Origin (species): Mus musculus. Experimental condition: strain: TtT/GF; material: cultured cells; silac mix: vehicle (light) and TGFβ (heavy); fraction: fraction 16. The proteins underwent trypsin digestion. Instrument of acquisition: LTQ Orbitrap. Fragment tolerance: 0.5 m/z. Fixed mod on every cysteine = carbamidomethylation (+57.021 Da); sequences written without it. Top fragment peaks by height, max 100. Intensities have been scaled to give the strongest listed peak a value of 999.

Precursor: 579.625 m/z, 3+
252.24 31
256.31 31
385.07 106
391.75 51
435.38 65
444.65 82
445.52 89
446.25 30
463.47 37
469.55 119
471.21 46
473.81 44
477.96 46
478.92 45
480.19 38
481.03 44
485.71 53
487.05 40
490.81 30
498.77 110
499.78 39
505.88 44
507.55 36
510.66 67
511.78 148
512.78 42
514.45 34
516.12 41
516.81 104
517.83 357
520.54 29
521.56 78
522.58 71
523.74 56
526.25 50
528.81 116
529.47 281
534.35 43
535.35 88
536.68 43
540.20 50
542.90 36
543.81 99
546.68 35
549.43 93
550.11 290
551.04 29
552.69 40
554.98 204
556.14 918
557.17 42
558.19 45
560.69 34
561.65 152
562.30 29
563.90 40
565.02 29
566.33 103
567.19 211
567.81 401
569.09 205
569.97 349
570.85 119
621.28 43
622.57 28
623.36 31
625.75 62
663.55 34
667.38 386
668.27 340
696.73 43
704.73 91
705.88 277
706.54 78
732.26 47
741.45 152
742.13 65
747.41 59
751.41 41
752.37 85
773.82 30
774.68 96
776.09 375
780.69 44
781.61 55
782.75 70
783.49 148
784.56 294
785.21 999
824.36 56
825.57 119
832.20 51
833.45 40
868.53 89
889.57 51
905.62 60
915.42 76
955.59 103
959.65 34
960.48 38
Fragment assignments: 535.35: b11^2+; 556.14: y16^3+; 558.19: b6; 569.09: y5; 705.88: y13^2+; 741.45: y14^2+; 776.09: y15-18^2+; 781.61: y7; 785.21: y15^2+; 868.53: y8; 955.59: y9
Best match: APSACASHSSLVSSIEK[Label:13C(6)] [99%]
Molecular formula: C65[13C]6H119N21O27S
Monoisotopic mass: 1735.8506 Da
Bonds covered: 10 of 16
Protein's organism: Mus musculus